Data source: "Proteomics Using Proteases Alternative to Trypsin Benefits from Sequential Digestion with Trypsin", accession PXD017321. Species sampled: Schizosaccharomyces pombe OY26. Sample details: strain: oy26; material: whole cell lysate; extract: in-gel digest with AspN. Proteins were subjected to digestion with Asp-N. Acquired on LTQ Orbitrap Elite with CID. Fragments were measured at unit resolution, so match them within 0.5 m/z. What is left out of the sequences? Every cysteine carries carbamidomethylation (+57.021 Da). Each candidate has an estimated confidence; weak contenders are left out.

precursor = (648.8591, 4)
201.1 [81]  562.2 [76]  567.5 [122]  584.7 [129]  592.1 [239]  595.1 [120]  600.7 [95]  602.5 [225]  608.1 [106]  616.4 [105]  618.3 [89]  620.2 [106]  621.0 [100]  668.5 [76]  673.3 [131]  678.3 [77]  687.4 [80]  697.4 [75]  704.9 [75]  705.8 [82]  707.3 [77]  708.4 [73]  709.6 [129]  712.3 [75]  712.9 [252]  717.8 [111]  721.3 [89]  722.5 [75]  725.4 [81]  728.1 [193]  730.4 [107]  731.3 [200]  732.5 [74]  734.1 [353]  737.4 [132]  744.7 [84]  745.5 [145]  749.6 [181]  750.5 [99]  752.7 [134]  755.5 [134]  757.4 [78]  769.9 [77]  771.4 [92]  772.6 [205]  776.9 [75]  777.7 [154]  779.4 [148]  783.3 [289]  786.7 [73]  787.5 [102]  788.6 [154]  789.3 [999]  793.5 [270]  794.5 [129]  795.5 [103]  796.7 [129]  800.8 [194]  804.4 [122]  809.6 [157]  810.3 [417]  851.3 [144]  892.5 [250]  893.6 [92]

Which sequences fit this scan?
  DITQSKYRLPQELKVGTREALF	99%

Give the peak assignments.
201.1 = a2, 618.3 = y5-NH3, 673.3 = b6, 730.4 = b12(2+), 744.7 = y13(2+), 793.5 = y7, 794.5 = y7 iso1, 892.5 = y8, 893.6 = y8 iso1

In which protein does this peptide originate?
Hexokinase-1 (hxk1, Q09756), residues 110 to 131.

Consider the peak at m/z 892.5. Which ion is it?
The peak at m/z 892.5 belongs to y8, i.e. the last 8 residues (VGTREALF), charge 1+.

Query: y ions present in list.
y7, y8 and y13.